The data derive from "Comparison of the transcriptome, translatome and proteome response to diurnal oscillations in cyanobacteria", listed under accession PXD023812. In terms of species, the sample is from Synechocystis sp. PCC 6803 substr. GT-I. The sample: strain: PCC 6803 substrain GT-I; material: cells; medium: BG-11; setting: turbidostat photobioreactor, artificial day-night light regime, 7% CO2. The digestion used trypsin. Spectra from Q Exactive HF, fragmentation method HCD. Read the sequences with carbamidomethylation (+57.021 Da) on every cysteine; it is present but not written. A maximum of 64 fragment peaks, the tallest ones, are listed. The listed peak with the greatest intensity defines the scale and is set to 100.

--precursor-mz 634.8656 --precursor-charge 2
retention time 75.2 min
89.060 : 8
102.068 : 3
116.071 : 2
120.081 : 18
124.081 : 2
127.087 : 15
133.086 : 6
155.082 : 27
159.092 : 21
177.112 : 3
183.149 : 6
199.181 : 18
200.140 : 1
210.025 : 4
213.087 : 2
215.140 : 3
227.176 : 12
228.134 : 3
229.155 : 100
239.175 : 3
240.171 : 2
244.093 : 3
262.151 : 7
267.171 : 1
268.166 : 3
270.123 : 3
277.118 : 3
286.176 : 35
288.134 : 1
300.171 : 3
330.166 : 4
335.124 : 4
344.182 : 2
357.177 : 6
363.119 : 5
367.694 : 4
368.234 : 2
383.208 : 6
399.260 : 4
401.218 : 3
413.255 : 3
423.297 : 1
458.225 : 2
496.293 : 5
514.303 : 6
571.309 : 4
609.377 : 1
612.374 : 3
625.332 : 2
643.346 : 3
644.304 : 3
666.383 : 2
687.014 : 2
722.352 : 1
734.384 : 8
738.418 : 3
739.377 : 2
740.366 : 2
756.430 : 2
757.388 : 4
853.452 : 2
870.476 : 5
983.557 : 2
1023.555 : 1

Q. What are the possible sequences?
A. ILWTLENIGPI
P(correct): 99%

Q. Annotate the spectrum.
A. int GP-CO (127.087); int GP (155.082); immonium W (159.092); a2 (199.181); int NI-CO (200.140); int TL (215.140); b2 (227.176); int NI (228.134); y2 (229.155); int EN (244.093); y3-H2O (268.166); int WT-H2O (270.123); y3 (286.176); int WT (288.134); int LW (300.171); int TLE (344.182); int LEN (357.177); int LWT-H2O (383.208); y4 (399.260); int LWT (401.218); b3 (413.255); int TLEN (458.225); b4-H2O (496.293); b4 (514.303); b5-H2O (609.377); b6-H2O (738.418); b6 (756.430); b7-NH3 (853.452); b7 (870.476); b8 (983.557); b9-NH3 (1023.555)

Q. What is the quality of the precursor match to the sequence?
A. Taking 634.8661 as the calculated m/z, the error equals -0.8 ppm.

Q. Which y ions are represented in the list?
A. y2, y3 and y4.

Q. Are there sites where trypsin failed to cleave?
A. No.

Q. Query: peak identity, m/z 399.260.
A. m/z 399.260 is assigned as y4, that is, the last 4 residues (IGPI), charge 1+.